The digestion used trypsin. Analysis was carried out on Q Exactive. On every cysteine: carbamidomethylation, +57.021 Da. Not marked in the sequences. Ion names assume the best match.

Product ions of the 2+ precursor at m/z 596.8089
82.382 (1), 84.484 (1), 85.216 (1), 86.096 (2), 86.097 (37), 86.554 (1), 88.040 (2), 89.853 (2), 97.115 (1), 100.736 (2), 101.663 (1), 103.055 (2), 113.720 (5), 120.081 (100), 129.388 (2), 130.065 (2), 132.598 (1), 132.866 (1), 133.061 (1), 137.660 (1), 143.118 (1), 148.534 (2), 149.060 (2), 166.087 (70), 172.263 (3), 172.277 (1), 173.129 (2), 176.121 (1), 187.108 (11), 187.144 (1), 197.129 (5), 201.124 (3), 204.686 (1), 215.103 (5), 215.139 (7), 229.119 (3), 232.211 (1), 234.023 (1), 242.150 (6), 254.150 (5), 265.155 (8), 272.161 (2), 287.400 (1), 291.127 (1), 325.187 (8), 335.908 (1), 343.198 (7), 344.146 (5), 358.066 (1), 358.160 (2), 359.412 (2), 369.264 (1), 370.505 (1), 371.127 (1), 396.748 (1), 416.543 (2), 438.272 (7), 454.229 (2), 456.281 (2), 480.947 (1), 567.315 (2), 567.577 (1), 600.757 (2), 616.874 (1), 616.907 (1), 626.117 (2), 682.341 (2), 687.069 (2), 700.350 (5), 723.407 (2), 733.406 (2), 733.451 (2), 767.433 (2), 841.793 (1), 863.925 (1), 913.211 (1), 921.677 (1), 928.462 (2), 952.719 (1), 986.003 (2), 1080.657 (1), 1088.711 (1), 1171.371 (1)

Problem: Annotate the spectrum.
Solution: [(166.087, "y1 +F"), (265.155, "y2 +V"), (242.150, "b3 +AGL"), (343.198, "b4 +T"), (456.281, "b5 +L"), (700.350, "b7 +ED"), (928.462, "b9 +ID"), (325.187, "b4-H2O"), (438.272, "b5-H2O"), (567.315, "b6-H2O"), (682.341, "b7-H2O"), (187.108, "DV-CO internal"), (187.144, "LT-CO internal"), (197.129, "LT-H2O internal"), (201.124, "DI-CO internal"), (215.103, "DV internal"), (215.139, "LT internal"), (229.119, "DI internal"), (254.150, "GLT-H2O internal"), (272.161, "GLT internal"), (344.146, "DID internal"), (358.160, "LED internal"), (86.096, "imm(L/I)"), (88.040, "imm(D)"), (120.081, "imm(F)")]

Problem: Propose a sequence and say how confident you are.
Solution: AGLTLEDIDVF [99%]